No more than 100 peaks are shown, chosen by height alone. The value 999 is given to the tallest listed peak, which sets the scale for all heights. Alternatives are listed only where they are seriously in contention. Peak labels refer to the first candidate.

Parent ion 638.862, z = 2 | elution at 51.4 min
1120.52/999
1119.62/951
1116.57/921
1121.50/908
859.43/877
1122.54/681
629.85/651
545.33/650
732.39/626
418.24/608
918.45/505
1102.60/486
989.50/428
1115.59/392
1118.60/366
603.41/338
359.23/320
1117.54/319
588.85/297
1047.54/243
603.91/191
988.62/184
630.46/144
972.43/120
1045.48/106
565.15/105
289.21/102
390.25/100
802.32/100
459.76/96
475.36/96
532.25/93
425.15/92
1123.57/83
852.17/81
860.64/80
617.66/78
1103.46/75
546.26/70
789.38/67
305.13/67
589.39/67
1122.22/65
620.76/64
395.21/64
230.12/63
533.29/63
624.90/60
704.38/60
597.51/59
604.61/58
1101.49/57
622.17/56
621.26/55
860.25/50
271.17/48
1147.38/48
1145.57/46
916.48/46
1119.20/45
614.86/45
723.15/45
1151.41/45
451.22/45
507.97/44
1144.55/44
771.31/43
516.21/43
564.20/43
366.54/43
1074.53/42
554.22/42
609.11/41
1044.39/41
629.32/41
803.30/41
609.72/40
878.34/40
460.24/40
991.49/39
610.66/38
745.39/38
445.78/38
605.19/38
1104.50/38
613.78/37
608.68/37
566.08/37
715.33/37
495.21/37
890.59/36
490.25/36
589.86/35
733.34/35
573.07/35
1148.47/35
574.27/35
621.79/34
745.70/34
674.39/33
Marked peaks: y9 at 859.43, p-H2O(2+) at 629.85, y5 at 545.33, b5 at 732.39, b1 at 418.24, b7 at 918.45, b9 at 1102.60, b8 at 989.50, b4 at 603.41, y3 at 359.23, a1 at 390.25, y8 at 802.32, b2 at 475.36, b3 at 532.25, b9 M+1 at 1103.46, y5 M+1 at 546.26, b6 at 789.38, a5 at 704.38, y9 M+1 at 860.25, y2-NH3 at 271.17, y8 M+1 at 803.30, y7 at 745.39, b5 M+1 at 733.34, y6 at 674.39
Call: [TMTpro]-LGGAEGEAIR
Reliability: high, 99%
Close rivals: none found
Mods: a TMTpro tag on the N-terminus
Calculated mass: 1275.7108 Da
Intensity explained: 39%
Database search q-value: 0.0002
Source protein: 3-oxoacyl-[acyl-carrier protein] reductase (KY5_1820, A0A291Q5M2)
Precursor neutral mass: 1275.709 Da
Residues the ladder does not order: none

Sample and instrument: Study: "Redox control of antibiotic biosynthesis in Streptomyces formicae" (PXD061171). The sample derives from Streptomyces formicae. Sample details: material: whole-cell biomass; medium: SFM agar; time: 5 days growth. The proteins had been digested by trypsin. Spectra were recorded on Orbitrap Eclipse using CID fragmentation. Fragments were measured at unit resolution, so match them within 0.5 m/z.